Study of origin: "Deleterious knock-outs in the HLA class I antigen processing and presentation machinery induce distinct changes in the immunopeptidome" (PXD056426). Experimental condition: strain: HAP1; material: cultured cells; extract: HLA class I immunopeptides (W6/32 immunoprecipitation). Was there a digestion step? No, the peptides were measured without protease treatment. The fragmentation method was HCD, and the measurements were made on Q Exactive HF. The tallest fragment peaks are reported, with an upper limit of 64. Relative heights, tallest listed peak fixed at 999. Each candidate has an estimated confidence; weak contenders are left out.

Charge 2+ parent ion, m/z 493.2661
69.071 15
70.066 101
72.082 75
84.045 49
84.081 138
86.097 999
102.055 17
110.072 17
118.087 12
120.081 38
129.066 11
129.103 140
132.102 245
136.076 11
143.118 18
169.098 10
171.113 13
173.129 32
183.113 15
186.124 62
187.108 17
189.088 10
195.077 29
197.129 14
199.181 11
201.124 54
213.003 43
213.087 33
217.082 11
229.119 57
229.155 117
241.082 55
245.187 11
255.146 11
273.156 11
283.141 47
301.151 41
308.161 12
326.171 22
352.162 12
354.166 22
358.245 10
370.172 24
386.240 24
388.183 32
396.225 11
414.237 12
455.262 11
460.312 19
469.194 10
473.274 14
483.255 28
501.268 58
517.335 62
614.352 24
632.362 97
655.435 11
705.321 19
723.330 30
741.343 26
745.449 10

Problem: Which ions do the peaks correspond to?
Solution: y1 at 132.10 | y2 at 245.19 | y4 at 460.31 | y5 at 517.34 | y6 at 632.36 | y7 at 745.45 | b2 at 241.08 | b3 at 354.17 | b4 at 469.19 | b7 at 741.34 | y6-H2O at 614.35 | b7-H2O at 723.33 | a1 at 84.05 | a2 at 213.09 | a3 at 326.17 | internal SL-CO at 173.13 | internal SL-H2O at 183.11 | internal GK at 186.12 | internal SL at 201.12 | internal ID at 229.12 | internal GKS-H2O at 255.15 | internal GKS at 273.16 | internal DGK at 301.15 | internal GKSL at 386.24 | internal DGKS at 388.18 | internal IDGK at 414.24 | imm K-NH3 at 84.08 | imm L/I at 86.10 | imm E at 102.06

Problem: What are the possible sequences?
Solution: (pyro)-QEIDGKSLL
Probability correct: 99%
Close rivals: n/a

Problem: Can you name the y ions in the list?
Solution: y1, y2, y4, y5, y6 and y7.